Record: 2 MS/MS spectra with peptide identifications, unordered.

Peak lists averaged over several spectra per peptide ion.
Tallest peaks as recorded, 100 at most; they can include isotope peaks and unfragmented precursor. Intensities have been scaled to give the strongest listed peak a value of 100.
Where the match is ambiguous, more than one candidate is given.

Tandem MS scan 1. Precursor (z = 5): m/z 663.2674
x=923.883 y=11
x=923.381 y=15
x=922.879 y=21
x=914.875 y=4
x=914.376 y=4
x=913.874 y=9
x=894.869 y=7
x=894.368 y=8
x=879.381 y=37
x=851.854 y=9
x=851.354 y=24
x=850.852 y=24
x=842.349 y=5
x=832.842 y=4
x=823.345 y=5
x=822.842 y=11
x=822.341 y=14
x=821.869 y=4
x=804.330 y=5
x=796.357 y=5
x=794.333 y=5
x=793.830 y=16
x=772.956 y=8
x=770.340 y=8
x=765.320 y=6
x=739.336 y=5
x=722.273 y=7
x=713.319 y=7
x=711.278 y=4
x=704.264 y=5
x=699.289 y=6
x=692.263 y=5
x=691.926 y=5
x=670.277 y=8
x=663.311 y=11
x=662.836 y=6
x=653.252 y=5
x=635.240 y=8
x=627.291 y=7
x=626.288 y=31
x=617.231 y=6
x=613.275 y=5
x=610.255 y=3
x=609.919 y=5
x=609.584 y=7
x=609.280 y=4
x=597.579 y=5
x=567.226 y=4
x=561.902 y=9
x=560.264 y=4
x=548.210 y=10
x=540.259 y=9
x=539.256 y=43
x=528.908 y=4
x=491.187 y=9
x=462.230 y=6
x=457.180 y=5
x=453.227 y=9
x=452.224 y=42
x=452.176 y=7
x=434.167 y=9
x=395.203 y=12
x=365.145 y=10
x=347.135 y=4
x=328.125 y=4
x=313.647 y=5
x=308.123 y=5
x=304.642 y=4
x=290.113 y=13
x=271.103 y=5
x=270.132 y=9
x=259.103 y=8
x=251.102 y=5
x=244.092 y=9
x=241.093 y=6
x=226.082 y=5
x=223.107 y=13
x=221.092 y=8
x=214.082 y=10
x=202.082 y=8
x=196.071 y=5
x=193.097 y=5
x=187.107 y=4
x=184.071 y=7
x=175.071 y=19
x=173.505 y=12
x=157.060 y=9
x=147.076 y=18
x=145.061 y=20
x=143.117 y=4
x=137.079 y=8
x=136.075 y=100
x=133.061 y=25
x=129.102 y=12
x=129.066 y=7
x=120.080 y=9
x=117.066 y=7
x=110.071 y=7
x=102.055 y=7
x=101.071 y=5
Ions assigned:
y3	395.203
y4	452.224
y5	539.256
y5(2+)	270.132
y6	626.288
y6(2+)	313.647
y7	713.319
y8	770.340
y17(2+)	765.320
y18(2+)	793.830
y19(2+)	822.341
y20(2+)	850.852
y21(2+)	894.368
y22(2+)	922.879
b2	145.061
b3	308.123
b4	365.145
b5	452.176
b8	653.252
y6-H2O(2+)	304.642
y15-H2O(2+)	699.289
y22-H2O(2+)	913.874
b3-H2O	290.113
b4-H2O	347.135
b5-H2O	434.167
b6-H2O	491.187
b7-H2O	548.210
b8-H2O	635.240
b9-H2O	722.273
a2	117.066
SS-CO internal	147.076
SS-H2O internal	157.060
SS internal	175.071
GSG-H2O internal	184.071
YG-CO internal	193.097
GSG internal	202.082
YG internal	221.092
SY-CO internal	223.107
SY internal	251.102
GSGG internal	259.103
Imm-H	110.071
Imm-Y	136.075
Imm-Y+i	137.079
y4+i	453.227
y5+i	540.259
y6+i	627.291
y18(2+)+i	794.333
y19(2+)+i	822.842
y19(2+)+2i	823.345
y20(2+)+i	851.354
y20(2+)+2i	851.854
y21(2+)+i	894.869
y22-H2O(2+)+i	914.376
y22-H2O(2+)+2i	914.875
y22(2+)+i	923.381
y22(2+)+2i	923.883
Call: GSYGSGGSSYGSGGGSYGSGGGGGGHGSYGSGSSSGGYR (confidence 90%)

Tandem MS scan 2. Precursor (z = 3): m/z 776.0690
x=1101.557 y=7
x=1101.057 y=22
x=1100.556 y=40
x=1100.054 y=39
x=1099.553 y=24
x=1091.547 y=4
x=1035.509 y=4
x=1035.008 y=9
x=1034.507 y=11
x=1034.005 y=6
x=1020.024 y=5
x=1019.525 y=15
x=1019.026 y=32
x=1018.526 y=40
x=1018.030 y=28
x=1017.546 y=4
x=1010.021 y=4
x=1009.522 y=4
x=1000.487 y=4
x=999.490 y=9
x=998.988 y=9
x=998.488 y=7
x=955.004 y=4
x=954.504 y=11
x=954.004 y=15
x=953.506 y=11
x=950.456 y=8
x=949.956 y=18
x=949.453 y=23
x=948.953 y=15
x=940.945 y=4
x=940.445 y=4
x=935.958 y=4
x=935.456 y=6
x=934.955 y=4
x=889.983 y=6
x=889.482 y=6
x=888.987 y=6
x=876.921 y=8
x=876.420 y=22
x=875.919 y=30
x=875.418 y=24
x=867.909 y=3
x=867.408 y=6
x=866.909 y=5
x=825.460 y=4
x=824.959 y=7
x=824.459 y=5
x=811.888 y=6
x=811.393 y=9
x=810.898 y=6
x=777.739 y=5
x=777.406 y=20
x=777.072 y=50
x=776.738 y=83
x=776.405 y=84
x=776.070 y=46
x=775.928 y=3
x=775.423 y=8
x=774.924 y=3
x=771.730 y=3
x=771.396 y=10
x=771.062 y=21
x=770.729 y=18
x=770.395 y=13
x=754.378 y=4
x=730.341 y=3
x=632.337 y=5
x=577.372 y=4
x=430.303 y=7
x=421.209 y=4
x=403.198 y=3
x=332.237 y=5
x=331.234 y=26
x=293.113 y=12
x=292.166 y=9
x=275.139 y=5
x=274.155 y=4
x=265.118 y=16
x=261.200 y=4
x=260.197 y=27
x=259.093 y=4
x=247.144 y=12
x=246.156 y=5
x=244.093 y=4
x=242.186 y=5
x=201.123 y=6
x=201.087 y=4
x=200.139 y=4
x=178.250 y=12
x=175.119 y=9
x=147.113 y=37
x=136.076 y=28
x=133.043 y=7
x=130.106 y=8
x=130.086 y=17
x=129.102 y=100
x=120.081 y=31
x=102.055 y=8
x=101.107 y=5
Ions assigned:
y1	147.113
y2	260.197
y3	331.234
y4	430.303
y5	577.372
y15(2+)	824.459
y16(2+)	888.987
y17(2+)	953.506
y18(2+)	1018.030
y19(2+)	1099.553
b2	292.166
b3	421.209
b14(2+)	810.898
b15(2+)	875.418
b16(2+)	948.953
b17(2+)	998.488
b18(2+)	1034.005
y1-H2O	129.102
y1-NH3	130.086
y2-H2O	242.186
b2-H2O	274.155
b2-NH3	275.139
b3-H2O	403.198
b15-NH3(2+)	866.909
b16-NH3(2+)	940.445
a1	101.107
parent-NH3(3+)	770.395
parent(3+)	776.070
AE internal	201.087
SL internal	201.123
EN internal	244.093
FV internal	247.144
EE internal	259.093
YE-CO internal	265.118
YE internal	293.113
Imm-E	102.055
Imm-F	120.081
Imm-Y	136.076
y1-H2O+i	130.106
y2+i	261.200
y3+i	332.237
parent-NH3(3+)+i	770.729
parent-NH3(3+)+2i	771.062
parent-NH3(3+)+3i	771.396
parent(3+)+i	776.405
parent(3+)+2i	776.738
parent(3+)+3i	777.072
b14(2+)+i	811.393
b14(2+)+2i	811.888
y15(2+)+i	824.959
y15(2+)+2i	825.460
b15-NH3(2+)+i	867.408
b15-NH3(2+)+2i	867.909
b15(2+)+i	875.919
b15(2+)+2i	876.420
b15(2+)+3i	876.921
y16(2+)+i	889.482
y16(2+)+2i	889.983
b16-NH3(2+)+i	940.945
b16(2+)+i	949.453
b16(2+)+2i	949.956
b16(2+)+3i	950.456
y17(2+)+i	954.004
y17(2+)+2i	954.504
y17(2+)+3i	955.004
b17(2+)+i	998.988
b17(2+)+2i	999.490
y18(2+)+i	1018.526
y18(2+)+2i	1019.026
y18(2+)+3i	1019.525
b18(2+)+i	1034.507
b18(2+)+2i	1035.008
b18(2+)+3i	1035.509
y19(2+)+i	1100.054
y19(2+)+2i	1100.556
y19(2+)+3i	1101.057
Call: KYEEEVSLRATAENEFVALK (confidence 99%)

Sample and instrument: Taxon: Homo sapiens. Fragmentation was carried out by HCD.